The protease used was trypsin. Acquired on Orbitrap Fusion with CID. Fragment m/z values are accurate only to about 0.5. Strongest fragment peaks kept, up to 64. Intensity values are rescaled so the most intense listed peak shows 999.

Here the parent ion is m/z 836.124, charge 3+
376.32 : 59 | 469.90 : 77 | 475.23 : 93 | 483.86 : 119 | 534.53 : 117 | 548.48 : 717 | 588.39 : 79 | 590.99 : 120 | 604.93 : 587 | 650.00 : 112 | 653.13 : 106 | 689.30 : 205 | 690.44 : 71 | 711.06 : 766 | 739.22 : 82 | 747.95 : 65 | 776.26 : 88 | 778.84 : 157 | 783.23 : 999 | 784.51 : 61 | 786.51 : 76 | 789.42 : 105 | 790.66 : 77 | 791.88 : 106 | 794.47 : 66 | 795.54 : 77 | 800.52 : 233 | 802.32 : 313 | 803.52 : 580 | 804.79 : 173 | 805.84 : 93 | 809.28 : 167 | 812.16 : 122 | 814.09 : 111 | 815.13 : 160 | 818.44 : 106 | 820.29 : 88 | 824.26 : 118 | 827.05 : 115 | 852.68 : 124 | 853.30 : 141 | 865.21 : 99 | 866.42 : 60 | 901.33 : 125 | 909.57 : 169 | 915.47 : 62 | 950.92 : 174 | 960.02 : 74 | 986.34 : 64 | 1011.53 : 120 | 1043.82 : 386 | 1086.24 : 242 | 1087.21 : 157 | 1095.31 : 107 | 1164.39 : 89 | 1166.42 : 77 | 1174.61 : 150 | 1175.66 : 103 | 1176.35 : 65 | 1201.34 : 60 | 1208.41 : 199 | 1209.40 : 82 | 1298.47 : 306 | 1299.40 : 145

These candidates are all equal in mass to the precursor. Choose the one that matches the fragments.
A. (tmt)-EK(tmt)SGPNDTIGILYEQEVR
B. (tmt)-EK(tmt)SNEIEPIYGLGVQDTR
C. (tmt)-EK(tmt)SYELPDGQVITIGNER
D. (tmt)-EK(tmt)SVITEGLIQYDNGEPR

Answer: C

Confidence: very strong
Peaks accounted for:
- b8^2+, 711.06
- b5^2+, 548.48
- b6^2+, 604.93
- b10^2+ or b3, 803.52
- y7, 802.32
- y12, 1298.47
- y10, 1086.24
- y6, 689.30
- b6, 1208.41
- b13-18^2+, 950.92
- b12^2+, 909.57
- y10 isotope, 1087.21
- y12 isotope, 1299.40
- b11^2+, 853.30
- y8, 901.33
- b4^2+, 483.86
- y12^2+, 650.00
- b5, 1095.31
- b7^2+, 653.13
- y4, 475.23
- b6 isotope, 1209.40
- b9^2+, 739.22
- y5, 588.39
- b17^2+, 1166.42
- b13^2+, 960.02
- y6 isotope, 690.44
- b10-18^2+, 794.47
- y11, 1201.34